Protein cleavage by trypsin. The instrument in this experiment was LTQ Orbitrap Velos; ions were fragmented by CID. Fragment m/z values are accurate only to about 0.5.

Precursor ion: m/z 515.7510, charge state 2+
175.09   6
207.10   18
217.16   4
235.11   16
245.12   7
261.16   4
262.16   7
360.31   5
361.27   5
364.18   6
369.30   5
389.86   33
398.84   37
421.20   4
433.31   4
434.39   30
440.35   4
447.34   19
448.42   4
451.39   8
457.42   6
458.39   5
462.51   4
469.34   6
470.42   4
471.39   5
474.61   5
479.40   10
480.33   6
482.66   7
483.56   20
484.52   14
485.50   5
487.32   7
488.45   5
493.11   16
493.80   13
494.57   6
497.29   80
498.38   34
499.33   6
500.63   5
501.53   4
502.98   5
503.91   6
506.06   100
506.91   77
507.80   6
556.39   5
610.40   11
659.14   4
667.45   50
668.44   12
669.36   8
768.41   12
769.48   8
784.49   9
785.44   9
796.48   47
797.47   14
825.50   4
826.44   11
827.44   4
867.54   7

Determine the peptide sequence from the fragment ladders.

Converting the precursor at m/z 515.7510 (2+) to neutral mass gives 1029.487 Da.

In the y series, reading runs from the C-terminus and begins at water plus a proton (19.018):
y1 175.09: +156.07 = R
y3 360.31: +185.22 = possibly A + N, or G + K/Q
y4 447.34: +87.03 = S
y5 610.40: +163.06 = Y
y6 667.45: +57.05 = G
y7 796.48: +129.03 = E
y8 867.54: +71.06 = A
MH+ - last y ion: 162.95 = Y

b series | from N-terminus | start H+ (1.007):
b2 235.11: +234.10 = possibly A + Y, or F + S, or H + P, or M(+15.99) + S
b3 364.18: +129.07 = E
b4 421.20: +57.02 = G

Combined: YAEGYS[gap 185.22]R. These steps give only the mass of each gap.

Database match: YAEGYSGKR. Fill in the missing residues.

GK weighs 185.116, for the gap of 185.22.
The peptide's calculated mass is 1029.488 Da.

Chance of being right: 99%
Annotated peaks:
667.45  y6
796.48  y7
398.84  y7 2+
389.86  y7-H2O 2+
434.39  y8 2+
447.34  y4
207.10  a2
235.11  b2
797.47  y7 M+1
668.44  y6 M+1
610.40  y5
867.54  y8
364.18  b3
175.09  y1
360.31  y3
421.20  b4
217.16  b2-H2O
448.42  y4 M+1